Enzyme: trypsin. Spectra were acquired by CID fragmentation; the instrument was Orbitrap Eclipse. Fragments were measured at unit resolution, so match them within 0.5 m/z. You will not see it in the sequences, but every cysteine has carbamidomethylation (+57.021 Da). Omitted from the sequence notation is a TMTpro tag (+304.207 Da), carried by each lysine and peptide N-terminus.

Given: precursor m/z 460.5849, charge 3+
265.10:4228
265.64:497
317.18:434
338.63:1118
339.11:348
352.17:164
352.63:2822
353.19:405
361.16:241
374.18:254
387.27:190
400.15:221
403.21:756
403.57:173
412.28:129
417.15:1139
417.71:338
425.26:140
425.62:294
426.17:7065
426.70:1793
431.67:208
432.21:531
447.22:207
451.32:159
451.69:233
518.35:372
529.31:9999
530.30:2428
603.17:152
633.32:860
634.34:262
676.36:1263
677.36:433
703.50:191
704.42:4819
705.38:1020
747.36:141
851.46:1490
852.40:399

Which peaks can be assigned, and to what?
265.10  y4 2+
338.63  y5 2+
352.63  b5 2+
361.16  y2
374.18  y6 2+
417.15  b6-H2O 2+
426.17  b6 2+
431.67  y7 2+
432.21  y3
447.22  b2
518.35  b3
529.31  y4
530.30  y4 isotope
633.32  b4
634.34  b4 isotope
676.36  y5
677.36  y5 isotope
704.42  b5
705.38  b5 isotope
747.36  y6
851.46  b6
852.40  b6 isotope

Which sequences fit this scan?
AAADAFPAWR, 99%

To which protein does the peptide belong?
4-aminobutyraldehyde dehydrogenase (KY5_5811, A0A291QGJ3), residues 53 to 62.

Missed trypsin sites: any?
It has none.

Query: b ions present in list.
b2, b3, b4, b5 and b6.